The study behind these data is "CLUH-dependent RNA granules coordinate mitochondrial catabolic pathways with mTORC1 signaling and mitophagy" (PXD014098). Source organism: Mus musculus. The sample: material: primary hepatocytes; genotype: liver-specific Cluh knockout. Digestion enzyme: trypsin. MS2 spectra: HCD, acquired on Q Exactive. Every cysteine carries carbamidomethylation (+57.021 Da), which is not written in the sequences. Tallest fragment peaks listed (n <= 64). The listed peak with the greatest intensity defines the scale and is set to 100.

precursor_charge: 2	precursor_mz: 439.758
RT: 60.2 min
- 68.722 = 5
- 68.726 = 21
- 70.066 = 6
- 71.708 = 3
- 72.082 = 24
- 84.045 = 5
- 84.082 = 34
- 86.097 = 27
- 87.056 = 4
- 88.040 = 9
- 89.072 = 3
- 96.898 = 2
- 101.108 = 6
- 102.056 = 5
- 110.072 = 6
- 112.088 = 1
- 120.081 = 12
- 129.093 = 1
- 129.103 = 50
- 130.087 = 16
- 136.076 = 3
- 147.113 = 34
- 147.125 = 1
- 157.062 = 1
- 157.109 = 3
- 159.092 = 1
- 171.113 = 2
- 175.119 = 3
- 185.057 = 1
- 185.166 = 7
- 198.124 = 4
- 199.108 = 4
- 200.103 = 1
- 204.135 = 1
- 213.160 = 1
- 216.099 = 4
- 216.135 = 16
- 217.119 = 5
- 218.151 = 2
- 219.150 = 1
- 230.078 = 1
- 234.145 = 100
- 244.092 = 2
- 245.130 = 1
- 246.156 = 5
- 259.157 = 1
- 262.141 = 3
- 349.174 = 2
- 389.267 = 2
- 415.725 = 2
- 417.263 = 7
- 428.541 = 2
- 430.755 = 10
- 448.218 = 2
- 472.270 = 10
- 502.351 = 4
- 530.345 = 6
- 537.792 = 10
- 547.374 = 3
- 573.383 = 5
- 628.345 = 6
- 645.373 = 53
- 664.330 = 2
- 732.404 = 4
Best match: RFLLDSK [90%]
Elemental formula: C40H67N11O11
Monoisotopic mass: 877.5022 Da
Intensity explained: 70%
Cleavages seen: 4 of 6
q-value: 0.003
From protein: Glutamyl aminopeptidase (Enpep, P16406)
Organism: Mus musculus
Precursor neutral mass: 877.501 Da
Residues the ladder does not order: R1-L3
Fragment annotation:
mz,ion
84.08,K-NH3 immonium
86.10,L/I immonium
88.04,D immonium
101.11,K immonium
112.09,R-NH3 immonium
120.08,F immonium
129.10,y1-H2O+
130.09,y1-NH3+
147.11,y1+
216.14,y2-H2O+
217.12,y2-NH3+
234.15,y2+
349.17,y3+
389.27,a3+
417.26,b3+
430.76,precursor-H2O++
502.35,a4+
530.35,b4+
628.35,b5-NH3+
645.37,b5+
732.40,b6+